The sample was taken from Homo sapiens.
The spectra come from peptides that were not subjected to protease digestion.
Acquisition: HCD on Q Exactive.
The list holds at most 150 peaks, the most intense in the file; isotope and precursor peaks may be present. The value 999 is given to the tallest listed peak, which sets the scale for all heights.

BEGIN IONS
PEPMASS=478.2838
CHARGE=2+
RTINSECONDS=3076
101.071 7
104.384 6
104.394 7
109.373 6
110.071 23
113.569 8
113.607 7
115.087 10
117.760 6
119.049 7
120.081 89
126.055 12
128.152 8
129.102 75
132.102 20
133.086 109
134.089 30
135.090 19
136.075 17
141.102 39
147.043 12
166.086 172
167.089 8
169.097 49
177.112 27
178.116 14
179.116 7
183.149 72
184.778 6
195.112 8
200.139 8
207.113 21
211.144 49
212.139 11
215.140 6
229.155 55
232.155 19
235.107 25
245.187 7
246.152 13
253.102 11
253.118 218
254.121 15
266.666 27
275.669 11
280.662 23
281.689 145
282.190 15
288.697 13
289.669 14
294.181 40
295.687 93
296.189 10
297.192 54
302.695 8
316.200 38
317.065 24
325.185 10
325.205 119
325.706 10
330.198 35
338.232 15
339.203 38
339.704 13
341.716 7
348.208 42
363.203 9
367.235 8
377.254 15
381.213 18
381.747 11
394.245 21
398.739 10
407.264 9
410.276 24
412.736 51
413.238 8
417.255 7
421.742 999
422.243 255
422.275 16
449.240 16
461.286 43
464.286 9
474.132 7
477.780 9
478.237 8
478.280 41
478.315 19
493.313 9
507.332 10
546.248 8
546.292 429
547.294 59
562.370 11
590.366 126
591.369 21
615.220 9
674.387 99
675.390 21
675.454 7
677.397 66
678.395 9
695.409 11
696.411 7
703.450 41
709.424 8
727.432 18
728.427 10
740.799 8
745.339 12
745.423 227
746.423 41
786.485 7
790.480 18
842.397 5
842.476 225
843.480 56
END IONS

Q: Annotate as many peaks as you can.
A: 166.09 is y1 +F, 253.12 is y2 +S, 449.24 is y4 +PV, 546.29 is y5 +P, 674.39 is y6 +K, 745.42 is y7 +A, 842.48 is y8 +P, 421.74 is y8^2, 211.14 is b2 +IP, 410.28 is b4 +AK, 507.33 is b5 +P, 302.70 is b6^2 +P, 703.45 is b7 +V, 790.48 is b8 +S, 235.11 is y2-H2O, 412.74 is y8-H2O^2, 294.18 is b6-NH3^2, 183.15 is a2, 675.45 is a7, 478.28 is prec^2, 141.10 is int(PA-CO), 169.10 is int(PA), 195.11 is int(PP), 200.14 is int(AK), 297.19 is int(PAK), 381.21 is int(PPVS), 394.25 is int(PAKP), 422.28 is int(KPPV), 590.37 is int(PAKPPV), 120.08 is imm. F, 167.09 is y1 M+1, 254.12 is y2 M+1, 413.24 is y8-H2O^2 M+1, 422.24 is y8^2 M+1, 547.29 is y5 M+1, 591.37 is int(PAKPPV) M+1, 675.39 is y6 M+1, 746.42 is y7 M+1, 843.48 is y8 M+1

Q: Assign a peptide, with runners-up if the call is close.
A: IPAKPPVSF (99%)